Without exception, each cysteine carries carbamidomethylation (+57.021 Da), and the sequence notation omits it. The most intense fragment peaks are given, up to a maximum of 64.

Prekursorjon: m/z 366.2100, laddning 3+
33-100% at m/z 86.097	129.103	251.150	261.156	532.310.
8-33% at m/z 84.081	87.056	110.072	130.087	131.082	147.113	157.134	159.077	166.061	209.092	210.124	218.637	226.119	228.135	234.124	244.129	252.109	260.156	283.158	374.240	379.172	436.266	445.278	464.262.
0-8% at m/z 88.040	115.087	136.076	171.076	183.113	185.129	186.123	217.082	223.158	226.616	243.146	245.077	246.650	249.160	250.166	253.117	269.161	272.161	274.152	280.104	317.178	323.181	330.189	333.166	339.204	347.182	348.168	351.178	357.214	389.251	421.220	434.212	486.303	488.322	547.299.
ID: LHNVTSALNK
Probability: 0.99
Runners-up: none close
Mods: none; Chemical formula: C47H81N15O15; Share of listed intensity explained: 76%; Cleavages seen: 7 of 9; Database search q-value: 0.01; Precursor neutral mass: 1095.608 Da
Peak identities: 84.081: imm K-17, 86.097: imm L/I, 87.056: imm N, 110.072: imm H, 129.103: y1-18, 130.087: y1-17, 131.082: y2^2, 147.113: y1, 157.134: internal AL-28, 159.077: internal SA, 185.129: internal AL, 223.158: a2, 228.135: internal LN, 243.146: y2-18, 244.129: y2-17, 251.150: b2, 252.109: internal HN, 261.156: y2, 272.161: internal SAL, 274.152: b5-18^2, 283.158: b5^2, 317.178: y6^2, 347.182: b3-18, 348.168: b3-17, 351.178: internal HNV, 357.214: y3-17, 374.240: y3, 436.266: a4, 445.278: y4, 464.262: b4, 532.310: y5, 547.299: b5-18

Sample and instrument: Enzyme: trypsin. The measurements were made on Q Exactive.